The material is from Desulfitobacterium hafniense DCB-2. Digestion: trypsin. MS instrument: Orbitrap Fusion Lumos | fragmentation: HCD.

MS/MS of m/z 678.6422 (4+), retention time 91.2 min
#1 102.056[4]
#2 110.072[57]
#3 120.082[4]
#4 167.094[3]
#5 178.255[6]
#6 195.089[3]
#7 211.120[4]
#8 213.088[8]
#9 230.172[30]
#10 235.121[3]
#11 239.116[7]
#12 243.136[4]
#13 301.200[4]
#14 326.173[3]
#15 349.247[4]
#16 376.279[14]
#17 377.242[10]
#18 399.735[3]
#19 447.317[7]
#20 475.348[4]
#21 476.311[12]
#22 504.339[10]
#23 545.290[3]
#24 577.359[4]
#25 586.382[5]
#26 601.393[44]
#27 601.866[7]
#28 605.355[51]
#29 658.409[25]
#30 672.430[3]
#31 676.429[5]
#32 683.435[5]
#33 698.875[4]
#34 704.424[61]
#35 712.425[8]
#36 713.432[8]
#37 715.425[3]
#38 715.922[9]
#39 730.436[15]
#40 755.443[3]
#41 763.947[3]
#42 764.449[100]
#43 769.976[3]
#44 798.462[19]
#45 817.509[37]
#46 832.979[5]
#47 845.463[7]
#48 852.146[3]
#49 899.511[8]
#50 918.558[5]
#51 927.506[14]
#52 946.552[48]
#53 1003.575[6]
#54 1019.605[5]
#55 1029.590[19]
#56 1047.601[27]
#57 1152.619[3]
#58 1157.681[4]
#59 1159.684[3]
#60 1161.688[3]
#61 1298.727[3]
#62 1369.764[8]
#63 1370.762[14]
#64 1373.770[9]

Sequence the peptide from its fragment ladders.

The precursor is at m/z 678.6422, its charge is 4+, and its neutral mass is 2710.540 Da.

y series | from C-terminus | start H2O + H+ (19.018):
y1 376.279: +357.261 = K(+229.16)
y2 447.317: +71.038 = A
y3 504.339: +57.022 = G
y4 601.393: +97.054 = P
y5 730.436: +129.043 = E
y6 845.463: +115.027 = D
What remains between the final y ion and the whole peptide (MH+)? 1866.08 = unidentified residues

b series (read from the N-terminus; start 1.007, a proton):
b1 377.242: +376.235 = F with the terminal +229.16
b2 476.311: +99.069 = V
b3 605.355: +129.044 = E
b4 704.424: +99.069 = V
b5 817.509: +113.085 = L/I
b6 946.552: +129.043 = E
b7 1047.601: +101.049 = T

The complement of y 845.463 lies 819.49 from b 1047.601: unidentified residues

From these steps alone: (+229.16)-FVEVLET[819.49]DEPGAK(+229.16). Each L may be isoleucine.

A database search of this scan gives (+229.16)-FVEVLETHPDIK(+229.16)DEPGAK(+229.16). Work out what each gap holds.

819.49 = HPDIK(+229.16) (calculated 819.481)
The peptide's calculated mass is 2710.515 Da.

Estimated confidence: very strong
Interpreted peaks: {"102.056": "immonium E", "110.072": "immonium H", "120.082": "immonium F", "211.120": "TH-CO internal", "213.088": "PD internal", "230.172": "intact tag", "235.121": "HP internal", "239.116": "TH internal", "243.136": "LE internal", "301.200": "y4++", "326.173": "PDI internal", "349.247": "a1", "376.279": "y1", "377.242": "b1", "447.317": "y2", "476.311": "b2", "504.339": "y3", "577.359": "a3", "586.382": "DIK(+229.16) internal", "601.393": "y4", "601.866": "y7++", "605.355": "b3", "658.409": "y8++", "676.429": "a4", "683.435": "PDIK(+229.16) internal", "698.875": "b10++", "704.424": "b4", "712.425": "y5-H2O", "715.425": "IK(+229.16)DE internal", "715.922": "y9++", "730.436": "y5", "755.443": "y10-H2O++", "764.449": "y10++", "798.462": "PDIK(+229.16)D internal", "817.509": "b5", "832.979": "y11++", "845.463": "y6", "918.558": "a6", "927.506": "PDIK(+229.16)DE internal", "946.552": "b6", "1019.605": "a7", "1029.590": "b7-H2O", "1047.601": "b7"}